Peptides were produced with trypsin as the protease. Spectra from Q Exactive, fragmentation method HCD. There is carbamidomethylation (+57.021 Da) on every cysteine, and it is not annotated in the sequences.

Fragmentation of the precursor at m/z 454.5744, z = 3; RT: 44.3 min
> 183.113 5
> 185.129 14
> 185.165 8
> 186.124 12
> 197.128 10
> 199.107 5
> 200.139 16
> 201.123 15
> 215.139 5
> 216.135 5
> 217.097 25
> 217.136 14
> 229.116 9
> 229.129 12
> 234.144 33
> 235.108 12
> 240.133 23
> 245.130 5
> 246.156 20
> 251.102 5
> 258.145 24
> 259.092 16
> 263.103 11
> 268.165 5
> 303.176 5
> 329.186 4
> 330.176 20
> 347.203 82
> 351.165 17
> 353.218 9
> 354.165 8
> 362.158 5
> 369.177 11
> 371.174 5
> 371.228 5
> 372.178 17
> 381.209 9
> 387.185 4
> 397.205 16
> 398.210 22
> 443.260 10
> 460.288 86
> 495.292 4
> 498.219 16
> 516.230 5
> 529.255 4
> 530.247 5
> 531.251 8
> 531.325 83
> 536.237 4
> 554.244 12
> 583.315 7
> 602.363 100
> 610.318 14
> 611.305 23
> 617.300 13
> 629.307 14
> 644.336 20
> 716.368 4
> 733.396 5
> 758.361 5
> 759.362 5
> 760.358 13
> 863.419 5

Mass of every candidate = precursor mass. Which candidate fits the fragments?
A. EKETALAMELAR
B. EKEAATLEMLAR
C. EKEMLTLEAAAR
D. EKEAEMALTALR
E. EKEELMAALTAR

Choose E, EKEELMAALTAR.

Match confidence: firm, 99%
Annotated peaks: 185.129 -> internal AL | 197.128 -> internal LT-H2O | 215.139 -> internal LT | 217.136 -> internal LM-CO | 229.129 -> y2-NH3 | 240.133 -> b2-H2O | 245.130 -> internal LM | 246.156 -> y2 | 258.145 -> b2 | 259.092 -> internal EE | 330.176 -> y3-NH3 | 347.203 -> y3 | 354.165 -> internal EEL-H2O | 369.177 -> b3-H2O | 372.178 -> internal EEL | 387.185 -> b3 | 443.260 -> y4-NH3 | 460.288 -> y4 | 498.219 -> b4-H2O | 516.230 -> b4 | 531.325 -> y5 | 602.363 -> y6 | 611.305 -> b5-H2O | 629.307 -> b5 | 716.368 -> y7-NH3 | 733.396 -> y7 | 760.358 -> b6